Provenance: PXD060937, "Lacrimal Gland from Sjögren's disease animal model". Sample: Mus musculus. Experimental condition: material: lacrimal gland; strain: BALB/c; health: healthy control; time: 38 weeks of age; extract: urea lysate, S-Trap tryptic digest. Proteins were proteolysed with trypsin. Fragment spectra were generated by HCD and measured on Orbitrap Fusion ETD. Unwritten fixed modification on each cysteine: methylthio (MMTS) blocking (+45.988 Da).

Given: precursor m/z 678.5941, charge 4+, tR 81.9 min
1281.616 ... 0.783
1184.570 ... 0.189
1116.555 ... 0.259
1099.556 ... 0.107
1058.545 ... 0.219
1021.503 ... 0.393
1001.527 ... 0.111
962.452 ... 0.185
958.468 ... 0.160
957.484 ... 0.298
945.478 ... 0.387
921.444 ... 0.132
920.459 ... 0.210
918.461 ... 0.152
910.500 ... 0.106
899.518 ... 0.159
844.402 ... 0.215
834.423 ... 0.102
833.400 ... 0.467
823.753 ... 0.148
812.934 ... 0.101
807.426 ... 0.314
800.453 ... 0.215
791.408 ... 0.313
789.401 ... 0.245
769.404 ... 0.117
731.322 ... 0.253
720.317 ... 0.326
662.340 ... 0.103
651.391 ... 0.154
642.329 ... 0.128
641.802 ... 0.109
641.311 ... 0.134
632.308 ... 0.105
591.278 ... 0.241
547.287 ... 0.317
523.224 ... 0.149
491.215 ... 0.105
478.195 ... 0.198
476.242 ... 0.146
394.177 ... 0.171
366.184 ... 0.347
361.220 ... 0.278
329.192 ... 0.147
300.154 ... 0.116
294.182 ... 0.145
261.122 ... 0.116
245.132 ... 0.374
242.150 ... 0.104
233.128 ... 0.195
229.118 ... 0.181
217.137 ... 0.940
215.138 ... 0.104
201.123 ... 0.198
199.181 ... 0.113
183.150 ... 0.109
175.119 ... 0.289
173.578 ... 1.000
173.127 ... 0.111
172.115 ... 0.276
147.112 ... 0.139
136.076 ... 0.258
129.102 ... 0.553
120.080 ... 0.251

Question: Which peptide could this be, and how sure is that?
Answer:
#1 MLTPAFHYDILKPYTEIMADSVR (99%)

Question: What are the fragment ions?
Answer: 175.119 [y1], 361.220 [y3], 476.242 [y4], 547.287 [y5], 791.408 [y7], 920.459 [y8], 1021.503 [y9], 1184.570 [y10], 1281.616 [y11], 641.311 [y11++], 957.484 [y16++], 1099.556 [y18++], 789.401 [y20+++], 245.132 [b2], 632.308 [y11-H2O++], 217.137 [a2], 491.215 [internal-PYTE], 120.080 [F immonium], 136.076 [Y immonium]

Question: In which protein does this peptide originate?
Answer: Cytochrome P450 4A12A (Cyp4a12a, Q91WL5), residues 143 to 165.

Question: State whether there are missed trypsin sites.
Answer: There are none.

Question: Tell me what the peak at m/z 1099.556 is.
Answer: Peak m/z 1099.556 -> y18++: the last 18 residues (FHYDILKPYTEIMADSVR), charge 2+.